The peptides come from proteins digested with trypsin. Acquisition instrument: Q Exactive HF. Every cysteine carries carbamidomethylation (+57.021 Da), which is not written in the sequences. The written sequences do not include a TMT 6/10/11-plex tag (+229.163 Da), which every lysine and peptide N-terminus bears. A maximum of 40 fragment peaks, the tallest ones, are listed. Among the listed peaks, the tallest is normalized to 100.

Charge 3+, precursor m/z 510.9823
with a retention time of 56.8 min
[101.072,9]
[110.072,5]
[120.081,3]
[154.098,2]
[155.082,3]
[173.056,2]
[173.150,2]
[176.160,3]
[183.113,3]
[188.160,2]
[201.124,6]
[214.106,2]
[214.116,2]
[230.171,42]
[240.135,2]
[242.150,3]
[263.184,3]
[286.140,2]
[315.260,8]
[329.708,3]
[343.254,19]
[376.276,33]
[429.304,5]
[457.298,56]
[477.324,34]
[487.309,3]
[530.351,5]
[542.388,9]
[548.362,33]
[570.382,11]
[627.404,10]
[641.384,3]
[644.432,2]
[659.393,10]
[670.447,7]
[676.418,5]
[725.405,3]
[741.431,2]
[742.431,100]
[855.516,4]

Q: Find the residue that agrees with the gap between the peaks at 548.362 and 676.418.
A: Measured gap 128.056 versus residue mass 128.059: a match to glutamine (Q).

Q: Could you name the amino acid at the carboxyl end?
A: K (lysine).

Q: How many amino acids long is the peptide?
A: A total of 10 residues.

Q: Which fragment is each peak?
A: 376.28: y1, 477.32: y2, 548.36: y3, 676.42: y4, 343.25: b1, 457.30: b2, 570.38: b3, 627.40: b4, 742.43: b5, 855.52: b6, 530.35: y3-H2O, 659.39: y4-NH3, 329.71: y4-H2O++, 725.41: b5-NH3, 315.26: a1, 429.30: a2, 542.39: a3, 173.06: int. GD, 242.15: int. LQ, 286.14: int. IGD, 101.07: Imm-Q, 230.17: tag ion

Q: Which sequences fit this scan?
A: LNIGDLQATK
Confidence: very high

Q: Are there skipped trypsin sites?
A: No, none.